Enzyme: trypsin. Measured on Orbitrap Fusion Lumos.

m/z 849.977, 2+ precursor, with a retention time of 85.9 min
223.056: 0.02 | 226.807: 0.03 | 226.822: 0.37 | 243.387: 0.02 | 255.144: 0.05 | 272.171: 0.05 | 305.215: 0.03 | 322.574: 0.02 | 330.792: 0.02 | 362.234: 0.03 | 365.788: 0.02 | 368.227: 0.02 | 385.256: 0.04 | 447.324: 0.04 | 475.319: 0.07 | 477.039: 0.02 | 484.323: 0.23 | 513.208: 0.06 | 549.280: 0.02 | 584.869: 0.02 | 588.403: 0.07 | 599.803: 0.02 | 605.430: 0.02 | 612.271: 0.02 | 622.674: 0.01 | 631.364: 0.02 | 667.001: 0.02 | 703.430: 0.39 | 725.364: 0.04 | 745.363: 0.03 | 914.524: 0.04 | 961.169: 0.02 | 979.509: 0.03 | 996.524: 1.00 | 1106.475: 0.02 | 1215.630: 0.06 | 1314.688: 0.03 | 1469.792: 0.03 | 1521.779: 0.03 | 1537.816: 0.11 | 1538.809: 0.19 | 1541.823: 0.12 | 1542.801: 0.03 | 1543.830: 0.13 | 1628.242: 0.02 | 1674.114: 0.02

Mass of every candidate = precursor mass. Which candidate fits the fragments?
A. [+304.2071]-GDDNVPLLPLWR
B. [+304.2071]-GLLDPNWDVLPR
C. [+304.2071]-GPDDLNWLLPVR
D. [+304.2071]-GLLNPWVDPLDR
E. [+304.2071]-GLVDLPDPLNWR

B fits best. A count of matched b and y ions gives 1 for A, 11 for B, 3 for C, 3 for D and 2 for E.

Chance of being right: 99%
Annotated peaks: 272.17 [y2], 385.26 [y3], 484.32 [y4], 996.52 [y8], 362.23 [b1], 475.32 [b2], 588.40 [b3], 703.43 [b4], 914.52 [b6], 1215.63 [b8], 1314.69 [b9], 255.14 [y2-NH3], 368.23 [y3-NH3], 447.32 [a2], 513.21 [int. DPNW], 725.36 [int. PNWDVL], 305.22 [intact tag]